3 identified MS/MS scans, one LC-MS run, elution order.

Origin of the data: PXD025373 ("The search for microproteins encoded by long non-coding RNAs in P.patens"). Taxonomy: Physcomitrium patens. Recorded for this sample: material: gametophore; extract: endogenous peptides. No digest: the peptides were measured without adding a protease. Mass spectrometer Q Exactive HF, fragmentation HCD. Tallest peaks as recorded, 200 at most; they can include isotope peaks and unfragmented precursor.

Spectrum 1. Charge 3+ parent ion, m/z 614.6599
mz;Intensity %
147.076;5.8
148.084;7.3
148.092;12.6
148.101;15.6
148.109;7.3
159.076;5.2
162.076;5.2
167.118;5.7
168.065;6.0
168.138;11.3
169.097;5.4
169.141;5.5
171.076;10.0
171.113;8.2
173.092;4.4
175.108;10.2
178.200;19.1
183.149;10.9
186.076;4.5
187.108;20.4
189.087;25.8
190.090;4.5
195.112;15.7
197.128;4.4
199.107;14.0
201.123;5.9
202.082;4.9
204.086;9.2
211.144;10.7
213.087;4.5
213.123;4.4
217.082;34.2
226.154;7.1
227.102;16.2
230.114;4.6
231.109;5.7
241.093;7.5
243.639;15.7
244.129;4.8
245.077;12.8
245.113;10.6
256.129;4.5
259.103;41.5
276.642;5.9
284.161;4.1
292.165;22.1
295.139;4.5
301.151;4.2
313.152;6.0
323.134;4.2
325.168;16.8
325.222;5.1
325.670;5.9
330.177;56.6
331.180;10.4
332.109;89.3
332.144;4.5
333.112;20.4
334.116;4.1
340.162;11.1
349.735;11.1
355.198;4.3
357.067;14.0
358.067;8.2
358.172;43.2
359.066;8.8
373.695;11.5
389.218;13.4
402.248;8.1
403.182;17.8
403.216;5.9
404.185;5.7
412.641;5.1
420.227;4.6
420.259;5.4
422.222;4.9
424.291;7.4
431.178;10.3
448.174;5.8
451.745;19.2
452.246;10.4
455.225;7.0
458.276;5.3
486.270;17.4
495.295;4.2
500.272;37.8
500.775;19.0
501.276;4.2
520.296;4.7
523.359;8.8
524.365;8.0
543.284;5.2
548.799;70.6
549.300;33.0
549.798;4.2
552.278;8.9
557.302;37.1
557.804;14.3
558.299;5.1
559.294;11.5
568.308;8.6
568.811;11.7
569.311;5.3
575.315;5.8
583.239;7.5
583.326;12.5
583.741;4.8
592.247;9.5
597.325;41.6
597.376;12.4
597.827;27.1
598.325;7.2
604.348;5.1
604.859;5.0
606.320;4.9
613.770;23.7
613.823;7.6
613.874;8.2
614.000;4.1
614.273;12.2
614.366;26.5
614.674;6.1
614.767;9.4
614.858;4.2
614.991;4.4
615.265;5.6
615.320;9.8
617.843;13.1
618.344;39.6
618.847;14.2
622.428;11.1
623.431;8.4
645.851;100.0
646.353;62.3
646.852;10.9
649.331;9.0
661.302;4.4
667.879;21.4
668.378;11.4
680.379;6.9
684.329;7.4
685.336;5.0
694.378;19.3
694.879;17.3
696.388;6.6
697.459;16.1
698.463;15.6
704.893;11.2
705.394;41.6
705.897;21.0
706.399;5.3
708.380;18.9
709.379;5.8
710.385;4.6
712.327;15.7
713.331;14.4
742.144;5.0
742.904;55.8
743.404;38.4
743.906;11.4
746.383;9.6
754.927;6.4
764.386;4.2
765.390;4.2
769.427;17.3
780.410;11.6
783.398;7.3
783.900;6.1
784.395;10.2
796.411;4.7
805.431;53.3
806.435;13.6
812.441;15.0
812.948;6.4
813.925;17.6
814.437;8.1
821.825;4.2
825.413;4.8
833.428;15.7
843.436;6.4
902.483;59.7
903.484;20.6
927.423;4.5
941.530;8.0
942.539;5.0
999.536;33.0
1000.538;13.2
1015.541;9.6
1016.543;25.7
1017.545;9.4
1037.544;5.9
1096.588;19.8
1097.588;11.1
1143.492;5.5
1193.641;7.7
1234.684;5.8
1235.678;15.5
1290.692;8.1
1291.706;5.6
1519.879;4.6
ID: SGGGVPPPPPPPPPPRGGPGA
Probability correct: 0.99
Calculated mass: 1840.9584 Da
Matched intensity: 44%
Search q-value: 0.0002
Stretches of unproven order: S1-G3, P14-R16, G20-A21
What each peak is: 147.076 = y2, 244.129 = y3, 301.151 = y4, 708.380 = y8, 805.431 = y9, 403.216 = y9²⁺, 902.483 = y10, 451.745 = y10²⁺, 999.536 = y11, 500.272 = y11²⁺, 1096.588 = y12, 548.799 = y12²⁺, 1193.641 = y13, 597.325 = y13²⁺, 1290.692 = y14, 645.851 = y14²⁺, 694.378 = y15²⁺, 202.082 = b3, 259.103 = b4, 358.172 = b5, 455.225 = b6, 552.278 = b7, 649.331 = b8, 746.383 = b9, 843.436 = b10, 1037.544 = b12, 742.904 = b16²⁺, 812.441 = y18-NH3²⁺, 241.093 = b4-H2O, 340.162 = b5-H2O, 231.109 = a4, 330.177 = a5, 292.165 = internal PPP, 389.218 = internal PPPP, 486.270 = internal PPPPP, 583.326 = internal PPPPPP, 331.180 = a5+i, 452.246 = y10²⁺+i, 500.775 = y11²⁺+i, 501.276 = y11²⁺+2i, 549.300 = y12²⁺+i, 549.798 = y12²⁺+2i, 597.827 = y13²⁺+i, 598.325 = y13²⁺+2i, 646.353 = y14²⁺+i, 646.852 = y14²⁺+2i, 694.879 = y15²⁺+i, 709.379 = y8+i, 710.385 = y8+2i, 743.404 = b16²⁺+i, 743.906 = b16²⁺+2i, 806.435 = y9+i, 812.948 = y18-NH3²⁺+i, 903.484 = y10+i, 1000.538 = y11+i, 1097.588 = y12+i, 1291.706 = y14+i

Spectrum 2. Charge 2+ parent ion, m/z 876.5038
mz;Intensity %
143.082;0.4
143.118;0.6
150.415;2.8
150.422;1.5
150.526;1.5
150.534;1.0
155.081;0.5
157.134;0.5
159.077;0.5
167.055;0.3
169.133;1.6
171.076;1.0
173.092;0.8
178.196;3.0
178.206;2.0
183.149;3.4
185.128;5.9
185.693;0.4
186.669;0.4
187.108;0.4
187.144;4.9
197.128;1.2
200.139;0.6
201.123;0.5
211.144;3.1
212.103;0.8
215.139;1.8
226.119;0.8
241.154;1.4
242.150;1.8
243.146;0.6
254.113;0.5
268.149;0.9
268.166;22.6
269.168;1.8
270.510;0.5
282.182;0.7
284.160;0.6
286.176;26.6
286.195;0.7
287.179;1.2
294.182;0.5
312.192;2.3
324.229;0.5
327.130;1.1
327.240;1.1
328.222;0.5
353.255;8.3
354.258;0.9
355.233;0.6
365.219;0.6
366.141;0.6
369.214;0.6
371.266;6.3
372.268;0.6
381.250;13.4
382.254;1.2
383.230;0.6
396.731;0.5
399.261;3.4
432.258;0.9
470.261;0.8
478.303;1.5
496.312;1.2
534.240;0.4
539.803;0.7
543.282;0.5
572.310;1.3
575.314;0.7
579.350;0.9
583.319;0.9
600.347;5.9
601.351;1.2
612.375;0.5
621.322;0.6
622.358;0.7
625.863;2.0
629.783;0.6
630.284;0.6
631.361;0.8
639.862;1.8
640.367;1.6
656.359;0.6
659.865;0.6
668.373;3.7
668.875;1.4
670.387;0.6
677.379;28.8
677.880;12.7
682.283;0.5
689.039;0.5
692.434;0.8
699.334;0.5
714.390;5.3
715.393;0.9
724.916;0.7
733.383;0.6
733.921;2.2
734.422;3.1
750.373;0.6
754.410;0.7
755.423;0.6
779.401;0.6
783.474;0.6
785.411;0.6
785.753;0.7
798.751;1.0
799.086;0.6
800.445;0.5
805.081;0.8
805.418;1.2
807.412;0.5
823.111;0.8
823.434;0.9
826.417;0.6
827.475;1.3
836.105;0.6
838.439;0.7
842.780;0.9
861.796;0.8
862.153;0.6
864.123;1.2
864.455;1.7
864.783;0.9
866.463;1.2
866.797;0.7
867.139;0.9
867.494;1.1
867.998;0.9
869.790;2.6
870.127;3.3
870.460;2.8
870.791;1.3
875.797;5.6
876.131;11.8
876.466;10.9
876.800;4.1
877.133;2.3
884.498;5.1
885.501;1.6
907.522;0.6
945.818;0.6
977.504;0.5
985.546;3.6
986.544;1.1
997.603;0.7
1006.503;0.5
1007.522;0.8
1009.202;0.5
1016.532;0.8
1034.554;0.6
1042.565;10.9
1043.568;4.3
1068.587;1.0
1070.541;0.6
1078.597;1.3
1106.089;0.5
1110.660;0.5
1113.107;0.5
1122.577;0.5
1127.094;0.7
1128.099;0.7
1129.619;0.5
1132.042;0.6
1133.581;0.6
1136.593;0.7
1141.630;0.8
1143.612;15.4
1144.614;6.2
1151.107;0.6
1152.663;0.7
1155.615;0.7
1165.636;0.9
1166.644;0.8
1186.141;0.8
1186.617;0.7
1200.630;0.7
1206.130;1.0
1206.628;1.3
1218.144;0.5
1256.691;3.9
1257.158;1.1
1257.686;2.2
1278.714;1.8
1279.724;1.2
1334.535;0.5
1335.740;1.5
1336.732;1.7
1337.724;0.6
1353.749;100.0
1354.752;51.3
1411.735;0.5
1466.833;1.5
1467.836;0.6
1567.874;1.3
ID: LATIPITGTGINPARSLG
Probability correct: 0.99
Calculated mass: 1750.9941 Da
Matched intensity: 72%
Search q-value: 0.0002
Stretches of unproven order: L1-A2, P13-A14, R15-G18
What each peak is: 432.258 = y4, 600.347 = y6, 714.390 = y7, 827.475 = y8, 884.498 = y9, 985.546 = y10, 1042.565 = y11, 1143.612 = y12, 572.310 = y12²⁺, 1256.691 = y13, 1353.749 = y14, 677.379 = y14²⁺, 1466.833 = y15, 733.921 = y15²⁺, 1567.874 = y16, 185.128 = b2, 286.176 = b3, 399.261 = b4, 496.312 = b5, 1152.663 = b12, 583.319 = y6-NH3, 1335.740 = y14-H2O, 1336.732 = y14-NH3, 668.373 = y14-H2O²⁺, 724.916 = y15-H2O²⁺, 268.166 = b3-H2O, 381.250 = b4-H2O, 478.303 = b5-H2O, 692.434 = b7-H2O, 907.522 = b10-H2O, 157.134 = a2, 371.266 = a4, 867.494 = parent-H2O²⁺, 155.081 = internal AT-H2O, 159.077 = internal TG, 173.092 = internal AT, 183.149 = internal IP-CO, 187.144 = internal TI-CO, 197.128 = internal TI-H2O, 201.123 = internal SL, 211.144 = internal IP, 212.103 = internal NP, 215.139 = internal TI, 294.182 = internal TIP-H2O, 312.192 = internal TIP, 324.229 = internal IPI, 369.214 = internal PITG, 383.230 = internal ATIP, 470.261 = internal PITGT, 269.168 = b3-H2O+i, 287.179 = b3+i, 372.268 = a4+i, 382.254 = b4-H2O+i, 601.351 = y6+i, 668.875 = y14-H2O²⁺+i, 677.880 = y14²⁺+i, 715.393 = y7+i, 734.422 = y15²⁺+i, 867.998 = parent-H2O²⁺+i, 885.501 = y9+i, 986.544 = y10+i, 1043.568 = y11+i, 1144.614 = y12+i, 1257.686 = y13+i, 1337.724 = y14-NH3+i, 1354.752 = y14+i, 1467.836 = y15+i

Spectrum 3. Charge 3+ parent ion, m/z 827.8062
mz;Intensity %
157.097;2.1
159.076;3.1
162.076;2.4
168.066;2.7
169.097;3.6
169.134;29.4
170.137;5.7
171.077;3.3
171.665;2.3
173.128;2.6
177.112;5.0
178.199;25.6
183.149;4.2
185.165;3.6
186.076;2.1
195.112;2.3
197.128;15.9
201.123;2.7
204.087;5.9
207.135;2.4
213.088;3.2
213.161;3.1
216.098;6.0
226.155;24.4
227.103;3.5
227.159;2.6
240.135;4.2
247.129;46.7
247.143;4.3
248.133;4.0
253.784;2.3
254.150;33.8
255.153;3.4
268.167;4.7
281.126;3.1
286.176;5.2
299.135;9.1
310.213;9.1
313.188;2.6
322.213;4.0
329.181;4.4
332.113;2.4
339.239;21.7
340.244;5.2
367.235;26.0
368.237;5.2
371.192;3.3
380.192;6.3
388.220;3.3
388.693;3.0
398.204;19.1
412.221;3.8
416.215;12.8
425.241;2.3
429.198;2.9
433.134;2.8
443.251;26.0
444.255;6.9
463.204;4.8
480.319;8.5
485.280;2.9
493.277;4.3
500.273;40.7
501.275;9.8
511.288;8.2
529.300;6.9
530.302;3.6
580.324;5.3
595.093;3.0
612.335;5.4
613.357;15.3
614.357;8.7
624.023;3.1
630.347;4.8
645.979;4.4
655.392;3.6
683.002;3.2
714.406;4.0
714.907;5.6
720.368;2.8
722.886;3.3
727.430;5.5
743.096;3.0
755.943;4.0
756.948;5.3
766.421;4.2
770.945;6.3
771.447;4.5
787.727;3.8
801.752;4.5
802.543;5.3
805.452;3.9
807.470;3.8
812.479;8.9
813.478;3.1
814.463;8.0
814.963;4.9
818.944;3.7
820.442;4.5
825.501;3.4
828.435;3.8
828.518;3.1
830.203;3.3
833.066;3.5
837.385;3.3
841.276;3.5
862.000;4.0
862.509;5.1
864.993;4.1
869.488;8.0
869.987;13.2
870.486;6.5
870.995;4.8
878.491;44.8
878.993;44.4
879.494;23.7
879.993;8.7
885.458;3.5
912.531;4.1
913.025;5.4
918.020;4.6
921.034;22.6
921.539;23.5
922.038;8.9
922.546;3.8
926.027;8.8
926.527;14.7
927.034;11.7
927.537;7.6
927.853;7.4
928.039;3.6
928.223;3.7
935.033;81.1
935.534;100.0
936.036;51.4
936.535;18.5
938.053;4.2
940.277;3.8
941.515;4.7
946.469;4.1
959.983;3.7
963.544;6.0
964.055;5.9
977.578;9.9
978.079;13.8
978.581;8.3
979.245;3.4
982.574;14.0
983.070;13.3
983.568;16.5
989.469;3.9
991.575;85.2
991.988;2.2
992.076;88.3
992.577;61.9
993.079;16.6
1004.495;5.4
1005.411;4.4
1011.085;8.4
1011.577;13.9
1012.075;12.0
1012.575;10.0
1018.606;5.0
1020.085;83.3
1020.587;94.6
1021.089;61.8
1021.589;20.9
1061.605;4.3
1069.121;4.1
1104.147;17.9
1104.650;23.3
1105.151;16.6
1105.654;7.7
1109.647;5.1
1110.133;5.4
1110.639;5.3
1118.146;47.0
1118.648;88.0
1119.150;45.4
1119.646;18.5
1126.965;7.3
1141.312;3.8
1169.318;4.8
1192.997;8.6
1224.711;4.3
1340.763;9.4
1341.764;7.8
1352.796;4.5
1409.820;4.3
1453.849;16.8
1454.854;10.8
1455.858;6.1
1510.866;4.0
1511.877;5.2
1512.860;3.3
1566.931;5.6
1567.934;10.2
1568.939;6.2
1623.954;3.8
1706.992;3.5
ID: GASTVLTKTQNIGRISQIIGPVLD
Probability correct: 0.99
Calculated mass: 2480.3962 Da
Matched intensity: 70%
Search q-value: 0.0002
Stretches of unproven order: G1-S3, T4-V5, K8-R14, P21-V22, L23-D24
What each peak is: 247.129 = y2, 443.251 = y4, 500.273 = y5, 613.357 = y6, 216.098 = b3, 416.215 = b5, 529.300 = b6, 630.347 = b7, 714.406 = b14²⁺, 770.945 = b15²⁺, 814.463 = b16²⁺, 878.491 = b17²⁺, 935.033 = b18²⁺, 991.575 = b19²⁺, 1020.085 = b20²⁺, 1118.146 = b22²⁺, 425.241 = y4-H2O, 918.020 = y17-NH3²⁺, 299.135 = b4-H2O, 398.204 = b5-H2O, 511.288 = b6-H2O, 612.335 = b7-H2O, 805.452 = b16-H2O²⁺, 869.488 = b17-H2O²⁺, 926.027 = b18-H2O²⁺, 982.574 = b19-H2O²⁺, 1011.085 = b20-H2O²⁺, 1011.577 = b20-NH3²⁺, 388.220 = a5, 159.076 = internal AS, 169.134 = internal PV-CO, 173.128 = internal TV-CO, 185.165 = internal VL-CO, 197.128 = internal PV, 201.123 = internal TV, 213.161 = internal VL, 254.150 = internal GPV, 268.167 = internal IGP, 310.213 = internal PVL, 329.181 = internal ISQ, 367.235 = internal IGPV, 485.280 = internal RISQ, 170.137 = internal PV-CO+i, 248.133 = y2+i, 255.153 = internal GPV+i, 368.237 = internal IGPV+i, 444.255 = y4+i, 501.275 = y5+i, 530.302 = b6+i, 614.357 = y6+i, 714.907 = b14²⁺+i, 771.447 = b15²⁺+i, 814.963 = b16²⁺+i, 869.987 = b17-H2O²⁺+i, 870.486 = b17-H2O²⁺+2i, 870.995 = b17-H2O²⁺+3i, 878.993 = b17²⁺+i, 879.494 = b17²⁺+2i, 879.993 = b17²⁺+3i, 926.527 = b18-H2O²⁺+i, 927.034 = b18-H2O²⁺+2i, 927.537 = b18-H2O²⁺+3i, 935.534 = b18²⁺+i, 936.036 = b18²⁺+2i, 936.535 = b18²⁺+3i, 983.070 = b19-H2O²⁺+i, 983.568 = b19-H2O²⁺+2i, 992.076 = b19²⁺+i, 992.577 = b19²⁺+2i, 993.079 = b19²⁺+3i, 1012.075 = b20-NH3²⁺+i, 1012.575 = b20-NH3²⁺+2i, 1020.587 = b20²⁺+i, 1021.089 = b20²⁺+2i, 1021.589 = b20²⁺+3i, 1118.648 = b22²⁺+i, 1119.150 = b22²⁺+2i, 1119.646 = b22²⁺+3i